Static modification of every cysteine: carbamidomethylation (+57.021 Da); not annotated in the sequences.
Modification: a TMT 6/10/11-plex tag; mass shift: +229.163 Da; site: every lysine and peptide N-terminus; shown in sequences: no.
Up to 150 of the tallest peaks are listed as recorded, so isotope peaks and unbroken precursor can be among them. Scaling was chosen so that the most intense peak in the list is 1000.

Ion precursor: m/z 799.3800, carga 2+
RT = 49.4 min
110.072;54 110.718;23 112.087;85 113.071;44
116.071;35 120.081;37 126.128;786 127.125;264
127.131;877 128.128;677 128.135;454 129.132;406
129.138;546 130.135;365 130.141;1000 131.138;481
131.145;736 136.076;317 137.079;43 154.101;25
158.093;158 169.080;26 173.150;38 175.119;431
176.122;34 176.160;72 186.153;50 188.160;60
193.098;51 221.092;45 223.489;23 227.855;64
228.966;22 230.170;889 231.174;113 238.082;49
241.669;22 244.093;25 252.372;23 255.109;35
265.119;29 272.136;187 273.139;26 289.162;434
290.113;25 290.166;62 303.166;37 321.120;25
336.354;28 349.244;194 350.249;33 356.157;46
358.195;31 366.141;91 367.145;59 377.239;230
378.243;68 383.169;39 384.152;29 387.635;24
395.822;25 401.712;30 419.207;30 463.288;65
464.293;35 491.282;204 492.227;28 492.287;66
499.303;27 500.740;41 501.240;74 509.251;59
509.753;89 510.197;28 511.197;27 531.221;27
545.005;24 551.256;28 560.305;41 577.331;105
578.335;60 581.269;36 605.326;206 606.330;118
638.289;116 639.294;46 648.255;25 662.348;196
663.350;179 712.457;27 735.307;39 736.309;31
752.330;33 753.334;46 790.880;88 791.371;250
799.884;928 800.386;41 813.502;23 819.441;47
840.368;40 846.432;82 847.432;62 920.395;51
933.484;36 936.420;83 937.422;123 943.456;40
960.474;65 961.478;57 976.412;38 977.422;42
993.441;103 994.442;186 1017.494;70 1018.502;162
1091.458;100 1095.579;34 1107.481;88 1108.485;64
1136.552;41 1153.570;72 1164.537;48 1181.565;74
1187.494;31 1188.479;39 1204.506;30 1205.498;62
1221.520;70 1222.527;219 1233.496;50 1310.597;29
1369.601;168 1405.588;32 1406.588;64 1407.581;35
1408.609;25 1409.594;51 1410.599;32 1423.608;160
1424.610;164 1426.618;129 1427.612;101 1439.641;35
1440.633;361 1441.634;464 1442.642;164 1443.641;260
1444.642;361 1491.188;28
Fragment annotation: y(1) +R at 175.119; y(2) +N at 289.162; y(4) +YE at 581.269; y(5) +G at 638.289; y(6) +N at 752.330; y(8) +PS at 936.420; y(9) +G at 993.441; y(10) +N at 1107.481; y(11) +N at 1221.520; b(1) +F at 377.239; b(2) +N at 491.282; b(3) +N at 605.326; b(4) +G at 662.348; b(6) +PS at 846.432; b(7) +N at 960.474; b(8) +G at 1017.494; y(1)-NH3 at 158.093; y(2)-NH3 at 272.136; y(6)-NH3 at 735.307; y(9)-NH3 at 976.412; y(11)-NH3 at 1204.506; b(7)-NH3 at 943.456; a(1) at 349.244; a(2) at 463.288; a(3) at 577.331; internal NGPS at 356.157; internal NNGP at 383.169; R-NH3 immonium at 112.087; F immonium at 120.081; Y immonium at 136.076; tag ion at 230.170; reporter ion at 126.128; reporter ion at 127.125; reporter ion at 127.131; reporter ion at 128.128; reporter ion at 128.135; reporter ion at 129.132; reporter ion at 129.138; reporter ion at 130.135; reporter ion at 130.141; reporter ion at 131.138; reporter ion at 131.145; Y immonium isotope at 137.079; y(1) isotope at 176.122; tag ion isotope at 231.174; y(2)-NH3 isotope at 273.139; y(2) isotope at 290.166; a(1) isotope at 350.249; b(1) isotope at 378.243; a(2) isotope at 464.293; b(2) isotope at 492.287; a(3) isotope at 578.335; b(3) isotope at 606.330; y(5) isotope at 639.294; y(6)-NH3 isotope at 736.309; b(6) isotope at 847.432; b(7) isotope at 961.478; y(9)-NH3 isotope at 977.422; y(10) isotope at 1108.485
Rank 1: FNNGPSNGYENR
Match confidence: near certain, 99%
Close rivals: none close
Calculated mass: 1596.7484 Da
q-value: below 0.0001
Measured neutral mass: 1596.745 Da
Order taken from the database: P5-S6, Y9-E10

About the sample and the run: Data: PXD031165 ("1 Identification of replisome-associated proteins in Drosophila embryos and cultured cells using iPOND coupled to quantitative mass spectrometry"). The biological material was derived from Drosophila melanogaster. The sample: extract: iPOND streptavidin pull-down of EdU-labelled nascent chromatin; multiplexed conditions: EdU pulse and thymidine chase replicates. Protein cleavage by trypsin. Fragmentation type: HCD.